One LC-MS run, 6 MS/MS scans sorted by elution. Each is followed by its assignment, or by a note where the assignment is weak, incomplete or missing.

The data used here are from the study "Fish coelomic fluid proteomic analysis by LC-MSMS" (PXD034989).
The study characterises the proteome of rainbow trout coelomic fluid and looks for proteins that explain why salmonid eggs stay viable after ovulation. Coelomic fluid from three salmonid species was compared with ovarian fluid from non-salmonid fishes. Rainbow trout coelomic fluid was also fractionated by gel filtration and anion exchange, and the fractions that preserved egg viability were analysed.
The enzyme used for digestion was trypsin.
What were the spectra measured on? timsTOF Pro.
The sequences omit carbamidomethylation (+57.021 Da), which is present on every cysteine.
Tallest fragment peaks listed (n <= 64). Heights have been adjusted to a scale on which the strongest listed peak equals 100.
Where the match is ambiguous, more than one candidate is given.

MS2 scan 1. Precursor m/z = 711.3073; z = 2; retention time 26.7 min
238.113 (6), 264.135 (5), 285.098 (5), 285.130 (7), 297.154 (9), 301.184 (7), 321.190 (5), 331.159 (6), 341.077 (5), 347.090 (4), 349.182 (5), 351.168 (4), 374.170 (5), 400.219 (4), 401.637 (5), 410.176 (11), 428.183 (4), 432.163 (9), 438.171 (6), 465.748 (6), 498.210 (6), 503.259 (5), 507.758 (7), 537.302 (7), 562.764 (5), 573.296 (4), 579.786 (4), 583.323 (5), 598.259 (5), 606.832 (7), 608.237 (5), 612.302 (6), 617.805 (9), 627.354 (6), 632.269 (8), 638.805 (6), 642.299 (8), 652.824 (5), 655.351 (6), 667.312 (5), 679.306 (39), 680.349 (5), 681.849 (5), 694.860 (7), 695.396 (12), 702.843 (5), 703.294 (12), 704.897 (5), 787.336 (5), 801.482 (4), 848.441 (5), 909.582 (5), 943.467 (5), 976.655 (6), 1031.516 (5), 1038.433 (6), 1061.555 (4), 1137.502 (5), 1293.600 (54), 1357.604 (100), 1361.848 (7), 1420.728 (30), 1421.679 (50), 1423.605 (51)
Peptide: HM(ox)VNVDMMM(ox)GPK
Chance of being right: 0.35
Other possibilities: HM(ox)VNVDM(ox)MMGPK 0.30; HM(ox)VNVDMM(ox)MGPK 0.20
Localization is not certain.
Fragment ions under the best match:
  301.184 y3
  1038.433 y9
  1137.502 y10
  285.098 b2
  498.210 b4

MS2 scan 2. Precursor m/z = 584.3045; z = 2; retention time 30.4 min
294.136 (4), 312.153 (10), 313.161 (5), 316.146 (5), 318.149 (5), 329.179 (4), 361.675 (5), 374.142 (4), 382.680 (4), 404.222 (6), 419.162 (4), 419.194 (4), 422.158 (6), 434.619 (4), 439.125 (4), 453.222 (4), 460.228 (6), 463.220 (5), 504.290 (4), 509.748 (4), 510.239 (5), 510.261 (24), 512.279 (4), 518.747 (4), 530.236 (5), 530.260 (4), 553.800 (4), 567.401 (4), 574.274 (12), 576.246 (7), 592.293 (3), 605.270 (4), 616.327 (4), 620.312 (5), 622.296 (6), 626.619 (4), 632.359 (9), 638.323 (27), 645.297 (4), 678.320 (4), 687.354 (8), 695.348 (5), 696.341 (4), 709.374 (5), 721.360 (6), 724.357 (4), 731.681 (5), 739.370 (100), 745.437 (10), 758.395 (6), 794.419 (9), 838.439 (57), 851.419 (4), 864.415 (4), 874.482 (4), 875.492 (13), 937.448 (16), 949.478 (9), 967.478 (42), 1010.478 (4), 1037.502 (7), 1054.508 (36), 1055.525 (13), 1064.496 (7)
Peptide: LSEVTQTSFR
Chance of being right: 0.99
Fragment ions:
  510.261 y4
  638.323 y5
  739.370 y6
  838.439 y7
  967.478 y8
  1054.508 y9
  620.312 y5-H2O
  721.360 y6-H2O
  361.675 y6-NH3 2+
  949.478 y8-H2O
  312.153 b3-H2O
  329.179 internal VTQ

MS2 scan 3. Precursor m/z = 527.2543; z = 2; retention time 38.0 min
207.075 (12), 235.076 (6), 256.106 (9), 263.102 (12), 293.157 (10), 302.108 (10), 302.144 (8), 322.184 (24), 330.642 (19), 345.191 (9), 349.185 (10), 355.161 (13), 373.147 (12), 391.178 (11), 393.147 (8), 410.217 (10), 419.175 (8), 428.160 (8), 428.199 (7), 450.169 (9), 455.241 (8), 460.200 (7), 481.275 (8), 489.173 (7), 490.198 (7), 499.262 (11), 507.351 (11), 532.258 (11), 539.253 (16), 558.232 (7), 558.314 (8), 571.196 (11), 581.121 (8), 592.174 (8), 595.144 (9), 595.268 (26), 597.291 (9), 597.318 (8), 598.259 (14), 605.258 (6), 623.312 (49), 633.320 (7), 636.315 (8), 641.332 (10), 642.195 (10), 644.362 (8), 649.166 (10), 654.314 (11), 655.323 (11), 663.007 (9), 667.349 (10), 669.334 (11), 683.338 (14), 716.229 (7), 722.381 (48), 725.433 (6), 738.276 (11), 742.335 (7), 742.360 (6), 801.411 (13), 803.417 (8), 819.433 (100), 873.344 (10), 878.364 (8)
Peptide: M(ox)SPVSVDFR
Chance of being right: 0.45
Other possibilities: other 0.55
Fragment ions:
  322.184 y2
  623.312 y5
  722.381 y6
  819.433 y7
  410.217 y7 2+
  235.076 b2
  801.411 y7-H2O

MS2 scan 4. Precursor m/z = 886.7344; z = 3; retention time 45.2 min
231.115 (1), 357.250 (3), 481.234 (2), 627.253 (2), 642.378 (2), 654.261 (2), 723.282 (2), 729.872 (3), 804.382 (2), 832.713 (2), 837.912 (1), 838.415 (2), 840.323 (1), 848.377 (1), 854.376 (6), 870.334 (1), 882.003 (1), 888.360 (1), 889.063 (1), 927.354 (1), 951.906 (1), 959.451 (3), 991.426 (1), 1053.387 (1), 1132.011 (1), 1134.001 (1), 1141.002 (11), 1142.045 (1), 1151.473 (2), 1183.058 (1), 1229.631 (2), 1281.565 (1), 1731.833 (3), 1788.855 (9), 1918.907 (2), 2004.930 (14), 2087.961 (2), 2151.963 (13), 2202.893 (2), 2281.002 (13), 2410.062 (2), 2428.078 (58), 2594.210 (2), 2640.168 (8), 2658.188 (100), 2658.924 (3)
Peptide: VMFEM(ox)SEGGSETQDKTQDEGVPLK
Chance of being right: 0.99
Fragment ions:
  357.250 y3
  642.378 y6
  1229.631 y11
  729.872 y13 2+
  837.912 y15 2+
  1731.833 y16
  1788.855 y17
  959.451 y18 2+
  2004.930 y19
  2151.963 y20
  2281.002 y21
  1141.002 y21 2+
  2428.078 y22
  231.115 b2
  654.261 b5
  870.334 b7
  927.354 b8
  1151.473 b21 2+
  2087.961 y20-CH4SO
  2410.062 y22-H2O
  723.282 b6-H2O
  2658.188 p
  838.415 y15 2+ isotope

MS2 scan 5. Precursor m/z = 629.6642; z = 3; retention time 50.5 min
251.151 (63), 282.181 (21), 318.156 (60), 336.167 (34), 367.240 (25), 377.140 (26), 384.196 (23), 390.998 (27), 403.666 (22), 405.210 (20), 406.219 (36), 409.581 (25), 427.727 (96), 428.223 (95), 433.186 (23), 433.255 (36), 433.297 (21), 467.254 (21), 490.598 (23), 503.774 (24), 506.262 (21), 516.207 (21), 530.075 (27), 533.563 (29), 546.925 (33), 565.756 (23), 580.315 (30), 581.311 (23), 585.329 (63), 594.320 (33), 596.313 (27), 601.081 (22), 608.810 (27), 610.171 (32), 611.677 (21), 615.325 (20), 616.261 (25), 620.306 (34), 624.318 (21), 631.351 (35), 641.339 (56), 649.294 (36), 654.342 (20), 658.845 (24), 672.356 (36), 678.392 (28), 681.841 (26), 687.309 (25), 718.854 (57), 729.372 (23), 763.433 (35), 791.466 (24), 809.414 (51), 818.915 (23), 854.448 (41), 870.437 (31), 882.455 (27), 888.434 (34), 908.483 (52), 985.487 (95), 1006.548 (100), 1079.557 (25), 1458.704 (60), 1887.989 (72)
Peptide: LHLSETQVKTWFQNR
Chance of being right: 0.55
Other possibilities: other 0.45
Fragment ions:
  654.342 y10 2+
  718.854 y11 2+
  818.915 y13 2+
  251.151 b2
  580.315 b5
  809.414 b7
  405.210 b7 2+
  908.483 b8
  433.255 b4-H2O

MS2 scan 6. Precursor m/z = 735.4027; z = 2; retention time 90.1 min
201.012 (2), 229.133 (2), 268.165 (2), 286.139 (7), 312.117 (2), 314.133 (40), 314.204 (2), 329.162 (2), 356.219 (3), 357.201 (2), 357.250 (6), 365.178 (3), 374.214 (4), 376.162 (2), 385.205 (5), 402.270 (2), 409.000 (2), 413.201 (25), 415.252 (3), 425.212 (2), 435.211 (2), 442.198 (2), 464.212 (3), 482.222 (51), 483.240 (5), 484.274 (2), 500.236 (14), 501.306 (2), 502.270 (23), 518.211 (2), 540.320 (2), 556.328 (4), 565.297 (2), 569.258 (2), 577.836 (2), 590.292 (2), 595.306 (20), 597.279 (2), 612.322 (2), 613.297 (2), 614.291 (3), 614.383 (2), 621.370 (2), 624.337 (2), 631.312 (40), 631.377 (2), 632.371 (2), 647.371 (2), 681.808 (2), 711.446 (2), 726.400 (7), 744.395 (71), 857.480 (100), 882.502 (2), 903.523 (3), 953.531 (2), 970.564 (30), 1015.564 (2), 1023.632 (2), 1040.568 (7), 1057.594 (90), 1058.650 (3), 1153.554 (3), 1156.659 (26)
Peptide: unidentified